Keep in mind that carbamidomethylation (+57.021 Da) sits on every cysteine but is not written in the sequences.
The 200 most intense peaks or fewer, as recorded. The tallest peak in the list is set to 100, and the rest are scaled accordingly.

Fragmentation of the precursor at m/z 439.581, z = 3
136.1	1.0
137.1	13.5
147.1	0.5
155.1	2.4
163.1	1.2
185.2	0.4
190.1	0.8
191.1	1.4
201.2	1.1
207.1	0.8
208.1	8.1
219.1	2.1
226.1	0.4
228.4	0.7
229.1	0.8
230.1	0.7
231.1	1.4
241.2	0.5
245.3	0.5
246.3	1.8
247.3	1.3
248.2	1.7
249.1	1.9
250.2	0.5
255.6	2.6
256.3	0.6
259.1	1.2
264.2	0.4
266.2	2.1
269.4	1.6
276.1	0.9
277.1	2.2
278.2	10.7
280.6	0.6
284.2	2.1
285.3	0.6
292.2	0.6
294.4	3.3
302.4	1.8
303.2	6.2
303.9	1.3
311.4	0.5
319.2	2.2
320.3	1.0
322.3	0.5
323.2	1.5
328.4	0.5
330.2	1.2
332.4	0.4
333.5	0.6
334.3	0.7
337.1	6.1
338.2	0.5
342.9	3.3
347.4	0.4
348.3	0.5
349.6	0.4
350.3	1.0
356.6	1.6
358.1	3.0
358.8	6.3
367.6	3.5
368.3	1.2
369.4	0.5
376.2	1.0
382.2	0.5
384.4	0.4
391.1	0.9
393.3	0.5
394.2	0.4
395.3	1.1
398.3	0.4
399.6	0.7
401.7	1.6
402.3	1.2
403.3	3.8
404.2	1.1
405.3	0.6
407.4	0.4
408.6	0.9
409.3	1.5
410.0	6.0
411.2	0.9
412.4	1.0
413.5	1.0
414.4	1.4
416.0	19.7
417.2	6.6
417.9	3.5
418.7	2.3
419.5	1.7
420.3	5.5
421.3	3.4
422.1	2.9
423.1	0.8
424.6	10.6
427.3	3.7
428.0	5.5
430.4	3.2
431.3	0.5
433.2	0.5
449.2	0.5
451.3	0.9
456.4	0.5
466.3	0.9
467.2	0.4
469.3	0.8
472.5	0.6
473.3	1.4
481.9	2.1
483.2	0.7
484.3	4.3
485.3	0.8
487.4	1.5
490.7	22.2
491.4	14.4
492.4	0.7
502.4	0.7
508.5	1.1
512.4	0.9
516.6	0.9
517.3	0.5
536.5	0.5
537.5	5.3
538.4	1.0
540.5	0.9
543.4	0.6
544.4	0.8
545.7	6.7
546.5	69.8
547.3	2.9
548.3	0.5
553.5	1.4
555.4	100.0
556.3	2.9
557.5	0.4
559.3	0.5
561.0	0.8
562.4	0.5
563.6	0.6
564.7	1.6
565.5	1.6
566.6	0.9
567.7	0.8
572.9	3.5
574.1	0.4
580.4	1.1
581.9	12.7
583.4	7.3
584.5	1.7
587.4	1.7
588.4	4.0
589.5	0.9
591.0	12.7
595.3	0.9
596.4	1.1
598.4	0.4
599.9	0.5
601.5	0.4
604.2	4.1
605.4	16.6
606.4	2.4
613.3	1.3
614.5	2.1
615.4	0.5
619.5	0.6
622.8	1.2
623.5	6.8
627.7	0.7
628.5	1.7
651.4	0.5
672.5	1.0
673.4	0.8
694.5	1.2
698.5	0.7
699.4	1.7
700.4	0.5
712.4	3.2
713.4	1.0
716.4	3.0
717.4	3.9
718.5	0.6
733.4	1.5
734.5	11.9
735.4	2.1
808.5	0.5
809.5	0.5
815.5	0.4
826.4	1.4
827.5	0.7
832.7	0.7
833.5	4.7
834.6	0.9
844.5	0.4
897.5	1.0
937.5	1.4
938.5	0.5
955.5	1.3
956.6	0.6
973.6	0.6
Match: AK(+8.01)EFVENAK(+8.01)EK(+8.01), confident
Bonds covered: 10 of 10
Neutral mass: 1315.721 Da
Ions assigned: y1-H2O = 137.1, y1 = 155.1, b2 = 208.1, y2-H2O = 266.2, y2 = 284.2, y5++ = 303.2, b3-H2O = 319.2, y3-NH3 = 403.3, y3-NH3 iso1 = 404.2, y10+++ = 416.0, y3 = 420.3, b4 = 484.3, b4 iso1 = 485.3, y8++ = 490.7, y4 = 491.4, y4 iso1 = 492.4, y9-H2O++ = 546.5, y9++ = 555.4, b10++ = 581.9, b5 = 583.4, b5 iso1 = 584.5, y5-NH3 = 588.4, y5-NH3 iso1 = 589.5, y5 = 605.4, y5 iso1 = 606.4, y10++ = 623.5, b6 = 712.4, b6 iso1 = 713.4, y6-H2O = 716.4, y6-NH3 = 717.4, y6-NH3 iso1 = 718.5, y6 = 734.5, y6 iso1 = 735.4, y7 = 833.5, y7 iso1 = 834.6

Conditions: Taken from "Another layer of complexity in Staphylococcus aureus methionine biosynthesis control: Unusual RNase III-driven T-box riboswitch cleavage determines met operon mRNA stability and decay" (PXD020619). The origin of the sample is Staphylococcus aureus subsp. aureus str. Newman. Cleavage enzyme: trypsin. Tandem mass spectra were obtained by CID. Fragment tolerance: 0.5 m/z.